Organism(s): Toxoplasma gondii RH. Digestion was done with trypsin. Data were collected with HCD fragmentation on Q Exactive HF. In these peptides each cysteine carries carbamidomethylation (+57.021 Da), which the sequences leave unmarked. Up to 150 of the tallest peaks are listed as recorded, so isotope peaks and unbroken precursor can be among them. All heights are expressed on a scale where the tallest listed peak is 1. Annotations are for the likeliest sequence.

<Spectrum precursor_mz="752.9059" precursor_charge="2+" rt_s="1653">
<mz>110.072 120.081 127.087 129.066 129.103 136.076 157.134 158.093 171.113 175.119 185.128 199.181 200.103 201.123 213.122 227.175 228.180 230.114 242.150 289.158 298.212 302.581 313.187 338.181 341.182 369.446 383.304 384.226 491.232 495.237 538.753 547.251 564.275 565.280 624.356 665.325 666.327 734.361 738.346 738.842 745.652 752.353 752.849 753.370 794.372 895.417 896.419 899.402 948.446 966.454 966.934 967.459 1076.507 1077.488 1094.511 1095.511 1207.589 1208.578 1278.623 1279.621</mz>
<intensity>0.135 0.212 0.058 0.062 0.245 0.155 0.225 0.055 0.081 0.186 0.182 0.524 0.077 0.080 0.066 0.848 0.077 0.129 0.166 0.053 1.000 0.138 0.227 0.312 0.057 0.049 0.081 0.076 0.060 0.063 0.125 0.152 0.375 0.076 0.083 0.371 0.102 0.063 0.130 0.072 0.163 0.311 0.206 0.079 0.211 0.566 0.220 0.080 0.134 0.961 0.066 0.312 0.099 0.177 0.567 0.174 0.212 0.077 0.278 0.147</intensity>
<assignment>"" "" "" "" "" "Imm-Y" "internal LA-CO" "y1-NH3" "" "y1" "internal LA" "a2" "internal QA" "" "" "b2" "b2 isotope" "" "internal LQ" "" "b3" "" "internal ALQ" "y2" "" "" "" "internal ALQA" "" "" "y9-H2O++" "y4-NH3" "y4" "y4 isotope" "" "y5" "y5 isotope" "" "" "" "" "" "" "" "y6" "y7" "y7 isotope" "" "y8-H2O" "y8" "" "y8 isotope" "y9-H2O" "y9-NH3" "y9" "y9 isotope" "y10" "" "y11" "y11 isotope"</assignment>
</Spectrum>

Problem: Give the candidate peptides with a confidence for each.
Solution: {"LLALQATETPEYR": "secure, 99%"}